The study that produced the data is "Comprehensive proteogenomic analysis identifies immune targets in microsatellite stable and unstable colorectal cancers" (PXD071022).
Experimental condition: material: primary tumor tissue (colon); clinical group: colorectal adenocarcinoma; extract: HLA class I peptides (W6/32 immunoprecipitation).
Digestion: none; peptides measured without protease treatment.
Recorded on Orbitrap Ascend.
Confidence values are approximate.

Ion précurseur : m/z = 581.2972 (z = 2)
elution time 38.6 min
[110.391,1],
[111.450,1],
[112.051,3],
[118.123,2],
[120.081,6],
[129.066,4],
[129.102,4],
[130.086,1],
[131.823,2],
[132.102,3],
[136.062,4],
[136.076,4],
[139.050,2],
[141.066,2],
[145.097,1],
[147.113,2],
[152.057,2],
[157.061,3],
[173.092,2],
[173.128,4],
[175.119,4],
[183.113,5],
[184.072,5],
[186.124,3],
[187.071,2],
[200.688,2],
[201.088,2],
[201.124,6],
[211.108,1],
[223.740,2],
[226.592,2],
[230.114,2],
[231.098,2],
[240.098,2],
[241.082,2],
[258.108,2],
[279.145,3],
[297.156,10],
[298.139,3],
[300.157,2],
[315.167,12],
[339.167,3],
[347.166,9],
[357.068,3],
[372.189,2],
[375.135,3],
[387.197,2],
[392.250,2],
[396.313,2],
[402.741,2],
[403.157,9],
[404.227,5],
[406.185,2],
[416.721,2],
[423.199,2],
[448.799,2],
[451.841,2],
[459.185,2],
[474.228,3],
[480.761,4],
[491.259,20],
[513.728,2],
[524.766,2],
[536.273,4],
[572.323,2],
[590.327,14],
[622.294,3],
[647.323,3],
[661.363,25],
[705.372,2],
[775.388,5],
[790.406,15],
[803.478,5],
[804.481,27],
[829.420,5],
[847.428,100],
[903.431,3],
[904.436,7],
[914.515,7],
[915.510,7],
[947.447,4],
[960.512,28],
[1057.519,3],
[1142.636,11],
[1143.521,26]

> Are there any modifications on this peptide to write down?
None to report.

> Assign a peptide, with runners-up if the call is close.
NSIGEAVSGTAR (99%)

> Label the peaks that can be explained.
y1 (175.119); y4 (404.227); y5 (491.259); y6 (590.327); y7 (661.363); y8 (790.406); y9 (847.428); y10 (960.512); y10^2 (480.761); b3 (315.167); b4 (372.189); y4-NH3 (387.197); y5-NH3 (474.228); y9-H2O (829.420); b2-H2O (184.072); b3-H2O (297.156); b3-NH3 (298.139); internal TA-CO (145.097); internal TA (173.092); internal SI-CO (173.128); internal SI-H2O (183.113); internal GE (187.071); internal EA (201.088); internal SI (201.124); internal GTA (230.114); internal GEA-H2O (240.098); internal GEA (258.108); internal IGE (300.157)